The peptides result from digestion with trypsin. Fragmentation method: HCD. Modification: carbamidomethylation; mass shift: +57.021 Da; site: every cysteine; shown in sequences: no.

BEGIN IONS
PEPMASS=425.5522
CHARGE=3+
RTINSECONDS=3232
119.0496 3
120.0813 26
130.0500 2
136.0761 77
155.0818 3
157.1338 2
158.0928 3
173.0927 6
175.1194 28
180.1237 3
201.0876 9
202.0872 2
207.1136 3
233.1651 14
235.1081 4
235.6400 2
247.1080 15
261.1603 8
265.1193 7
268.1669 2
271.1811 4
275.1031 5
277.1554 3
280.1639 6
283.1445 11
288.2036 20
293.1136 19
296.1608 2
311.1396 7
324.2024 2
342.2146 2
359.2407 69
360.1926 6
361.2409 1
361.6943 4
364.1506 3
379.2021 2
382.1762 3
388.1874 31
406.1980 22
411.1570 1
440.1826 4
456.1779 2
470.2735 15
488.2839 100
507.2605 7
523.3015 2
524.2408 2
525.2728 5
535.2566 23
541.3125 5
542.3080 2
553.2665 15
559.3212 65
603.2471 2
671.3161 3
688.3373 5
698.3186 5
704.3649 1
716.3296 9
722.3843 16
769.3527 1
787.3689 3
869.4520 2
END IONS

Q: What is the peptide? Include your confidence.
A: EYLFYAEALR (confident)

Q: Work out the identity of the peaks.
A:
m/z 120.0813: Imm-F
m/z 136.0761: Imm-Y
m/z 158.0928: y1-17
m/z 173.0927: int. AE-28
m/z 175.1194: y1
m/z 180.1237: y3^2
m/z 201.0876: int. AE
m/z 207.1136: int. YA-28
m/z 233.1651: int. LF-28
m/z 235.1081: int. YA
m/z 235.6400: y4-18^2
m/z 261.1603: int. LF
m/z 265.1193: a2
m/z 275.1031: b2-18
m/z 277.1554: int. YL
m/z 280.1639: y5^2
m/z 283.1445: int. FY-28
m/z 288.2036: y2
m/z 293.1136: b2
m/z 311.1396: int. FY
m/z 342.2146: y3-17
m/z 359.2407: y3
m/z 361.6943: y6^2
m/z 364.1506: int. YAE
m/z 382.1762: int. FYA
m/z 388.1874: b3-18
m/z 406.1980: b3
m/z 470.2735: y4-18
m/z 488.2839: y4
m/z 525.2728: a4
m/z 535.2566: b4-18
m/z 541.3125: y5-18
m/z 553.2665: b4
m/z 559.3212: y5
m/z 688.3373: a5
m/z 698.3186: b5-18
m/z 716.3296: b5
m/z 722.3843: y6
m/z 769.3527: b6-18
m/z 787.3689: b6
m/z 869.4520: y7

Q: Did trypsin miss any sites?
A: No missed sites.

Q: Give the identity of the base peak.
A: m/z 488.2839 represents y4, namely the last 4 residues (EALR), charge 1+.